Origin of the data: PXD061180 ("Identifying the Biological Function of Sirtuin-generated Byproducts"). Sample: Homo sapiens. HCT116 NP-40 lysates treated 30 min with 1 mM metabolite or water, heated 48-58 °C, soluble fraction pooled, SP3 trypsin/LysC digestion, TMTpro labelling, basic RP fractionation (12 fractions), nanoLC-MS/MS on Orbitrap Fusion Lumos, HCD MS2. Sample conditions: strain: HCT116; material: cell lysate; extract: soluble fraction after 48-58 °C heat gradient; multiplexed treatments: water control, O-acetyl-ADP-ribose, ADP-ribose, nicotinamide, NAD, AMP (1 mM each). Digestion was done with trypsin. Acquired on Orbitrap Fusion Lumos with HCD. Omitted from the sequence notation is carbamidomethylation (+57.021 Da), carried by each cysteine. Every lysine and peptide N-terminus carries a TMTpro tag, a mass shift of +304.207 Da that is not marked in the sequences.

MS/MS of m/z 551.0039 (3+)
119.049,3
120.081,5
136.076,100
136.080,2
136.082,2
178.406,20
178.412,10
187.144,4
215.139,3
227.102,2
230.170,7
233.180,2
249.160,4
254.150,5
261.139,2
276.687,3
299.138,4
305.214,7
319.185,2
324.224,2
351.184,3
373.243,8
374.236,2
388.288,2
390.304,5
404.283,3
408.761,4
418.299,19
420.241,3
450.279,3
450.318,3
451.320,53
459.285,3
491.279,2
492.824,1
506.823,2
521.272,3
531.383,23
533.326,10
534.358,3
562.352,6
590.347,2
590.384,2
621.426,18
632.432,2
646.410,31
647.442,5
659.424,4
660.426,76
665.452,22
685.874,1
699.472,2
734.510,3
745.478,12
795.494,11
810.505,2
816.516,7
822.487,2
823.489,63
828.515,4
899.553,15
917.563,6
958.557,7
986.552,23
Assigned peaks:
451.320  y1 +K
276.687  y2(2+) +T
665.452  y3 +L
828.515  y4 +Y
418.299  b1 +L
531.383  b2 +I
660.426  b3 +E
823.489  b4 +Y
986.552  b5 +Y
534.358  y2-H2O
647.442  y3-H2O
324.224  y3-H2O(2+)
810.505  y4-H2O
390.304  a1
632.432  a3
795.494  a4
958.557  a5
187.144  int LT-CO
215.139  int LT
136.076  Y immonium
305.214  whole tag
Proposed peptide: LIEYYLTK
Estimated confidence: 99%
Mods: only the fixed ones; Elemental formula: C67[13C]14H129N11[15N]4O20; Explained intensity: 65%; Backbone bonds with an ion: 7 of 7; Taxon: Homo sapiens; Stretches of unproven order: none